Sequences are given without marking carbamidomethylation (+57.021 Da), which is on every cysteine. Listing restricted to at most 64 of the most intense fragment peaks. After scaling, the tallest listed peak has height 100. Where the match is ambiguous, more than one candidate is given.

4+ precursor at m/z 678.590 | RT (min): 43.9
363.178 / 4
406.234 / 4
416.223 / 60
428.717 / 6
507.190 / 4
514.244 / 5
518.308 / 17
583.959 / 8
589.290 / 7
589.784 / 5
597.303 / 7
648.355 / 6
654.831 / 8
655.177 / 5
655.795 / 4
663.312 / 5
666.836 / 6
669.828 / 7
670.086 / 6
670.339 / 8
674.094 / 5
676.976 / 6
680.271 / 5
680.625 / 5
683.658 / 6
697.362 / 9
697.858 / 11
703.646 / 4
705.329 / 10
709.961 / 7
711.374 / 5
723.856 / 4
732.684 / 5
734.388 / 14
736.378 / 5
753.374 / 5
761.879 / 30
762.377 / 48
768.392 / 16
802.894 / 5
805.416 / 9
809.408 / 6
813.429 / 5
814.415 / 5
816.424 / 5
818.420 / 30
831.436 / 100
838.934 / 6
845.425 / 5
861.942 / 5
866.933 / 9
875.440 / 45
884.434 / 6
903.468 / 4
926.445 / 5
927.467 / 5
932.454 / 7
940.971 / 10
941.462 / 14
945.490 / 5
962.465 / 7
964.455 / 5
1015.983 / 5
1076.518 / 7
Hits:
#1 VDPHQFEKDILAEINMPSEIVMR, 90%
Precursor neutral mass: 2710.331 Da; Stretches of unproven order: V1-A12, S18-E19, I20-R23
Fragment annotation: int. PHQ (363.178); y7²⁺ (416.223); y4 (518.308); b15³⁺ (583.959); p-H2O⁴⁺ (674.094); b12²⁺ (697.362); b12²⁺+i (697.858); y6 (734.388); b13-NH3²⁺ (753.374); b13²⁺ (761.879); b13²⁺+i (762.377); b14-H2O²⁺ (809.408); y7-H2O (813.429); y7-NH3 (814.415); b14²⁺ (818.420); y7 (831.436); b15-NH3²⁺ (866.933); b15²⁺ (875.440); b16-NH3²⁺ (932.454); b16²⁺ (940.971); y8 (962.465); b8-NH3 (964.455); y9 (1076.518)

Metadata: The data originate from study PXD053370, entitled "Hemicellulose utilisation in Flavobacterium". The sample under study is from Flavobacterium sp. F52. Sample conditions: strain: DSM2064 (UW101); material: whole cells; medium: minimal A medium with glucose. Proteins were cut into peptides with trypsin. Acquired on Orbitrap Fusion.